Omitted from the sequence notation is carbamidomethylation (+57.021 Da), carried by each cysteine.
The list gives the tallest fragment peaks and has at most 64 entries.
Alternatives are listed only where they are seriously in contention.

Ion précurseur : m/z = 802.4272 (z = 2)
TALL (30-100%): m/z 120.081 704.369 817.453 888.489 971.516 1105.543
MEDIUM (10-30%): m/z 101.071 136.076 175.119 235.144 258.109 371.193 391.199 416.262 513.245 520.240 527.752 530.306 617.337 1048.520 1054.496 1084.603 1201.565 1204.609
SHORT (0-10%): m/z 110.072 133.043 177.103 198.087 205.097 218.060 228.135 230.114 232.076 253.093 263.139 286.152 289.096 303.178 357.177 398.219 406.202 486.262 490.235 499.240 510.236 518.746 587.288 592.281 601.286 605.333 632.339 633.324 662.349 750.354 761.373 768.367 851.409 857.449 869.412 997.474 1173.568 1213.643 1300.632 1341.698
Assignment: YVQELPLETDGALR
Confidence: high, 90%
Modifications: none
Chemical formula: C71H114N18O24
Calculated mass: 1602.8253 Da
Bonds covered: 8 of 13
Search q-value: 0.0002
Order not shown by the fragments: Y1-V2, P6-L7, T9-D10, G11-L13
Assignments: {"175.119": "y_1", "416.262": "y_4", "632.339": "y_6", "761.373": "y_7", "971.516": "y_9", "486.262": "y_9²⁺", "1084.603": "y_10", "1213.643": "y_11", "1341.698": "y_12", "263.139": "b_2", "391.199": "b_3", "520.240": "b_4", "633.324": "b_5", "662.349": "y_12-H2O²⁺", "235.144": "a_2", "605.333": "a_5", "357.177": "internal-VQE", "371.193": "internal-QEL", "101.071": "imm(Q)", "136.076": "imm(Y)"}
Another precursor seems to contribute: FLHDPSATQGFVGCALSSNIQR, charge 3, m/z 802.39; its peaks: y_2 303.178, b_3 398.219, b_4 513.245, y_4 530.306, y_5 617.337, y_6 704.369, b_7 768.367, y_7 817.453, b_8 869.412, y_8 888.489, b_9 997.474, y_9 1048.520, b_10 1054.496, y_10 1105.543, b_11 1201.565, y_11 1204.609, b_12 1300.632

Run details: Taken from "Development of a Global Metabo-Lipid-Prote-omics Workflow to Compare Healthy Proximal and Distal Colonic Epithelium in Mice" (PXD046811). The sample originates from Mus musculus. Sample conditions: genotype: wild type; health: healthy. The digest was prepared with trypsin. Data were collected with HCD fragmentation on Q Exactive HF-X.